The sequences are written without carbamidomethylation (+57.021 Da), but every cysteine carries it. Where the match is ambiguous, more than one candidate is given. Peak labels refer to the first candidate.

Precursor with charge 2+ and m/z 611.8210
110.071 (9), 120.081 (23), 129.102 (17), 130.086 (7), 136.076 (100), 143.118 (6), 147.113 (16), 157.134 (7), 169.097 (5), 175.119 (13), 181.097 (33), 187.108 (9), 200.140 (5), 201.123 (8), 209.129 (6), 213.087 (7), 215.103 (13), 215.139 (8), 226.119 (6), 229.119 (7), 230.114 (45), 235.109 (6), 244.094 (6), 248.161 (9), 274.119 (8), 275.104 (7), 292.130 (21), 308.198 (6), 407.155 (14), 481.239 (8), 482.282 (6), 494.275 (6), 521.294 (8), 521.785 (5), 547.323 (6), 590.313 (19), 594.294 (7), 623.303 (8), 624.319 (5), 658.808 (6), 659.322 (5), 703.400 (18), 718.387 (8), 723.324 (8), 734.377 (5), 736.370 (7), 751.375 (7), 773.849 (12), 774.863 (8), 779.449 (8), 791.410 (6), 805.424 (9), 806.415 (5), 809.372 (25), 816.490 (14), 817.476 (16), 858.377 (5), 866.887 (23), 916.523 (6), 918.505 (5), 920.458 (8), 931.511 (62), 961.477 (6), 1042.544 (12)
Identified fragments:
m/z 147.113: y1 +K
m/z 248.161: y2 +T
m/z 590.313: y5 +NDI
m/z 703.400: y6 +I
m/z 816.490: y7 +L
m/z 931.511: y8 +D
m/z 292.130: b2 +YQ
m/z 407.155: b3 +D
m/z 129.102: y1-H2O
m/z 130.086: y1-NH3
m/z 1042.544: y9-NH3
m/z 274.119: b2-H2O
m/z 275.104: b2-NH3
m/z 136.076: Imm-Y
Sequences that fit:
#1 YQDLINDITK 0.99
Mods: none
Cleavages seen: 6 of 9
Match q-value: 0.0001
Neutral mass: 1221.627 Da

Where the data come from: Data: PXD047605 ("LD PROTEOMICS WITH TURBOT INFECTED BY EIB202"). Sampled organism(s): Scophthalmus maximus. Recorded for this sample: material: liver lipid droplets; time: 48 hours post-injection; treatment: PBS injection (control). The digesting enzyme was trypsin. Acquisition: HCD on Q Exactive HF.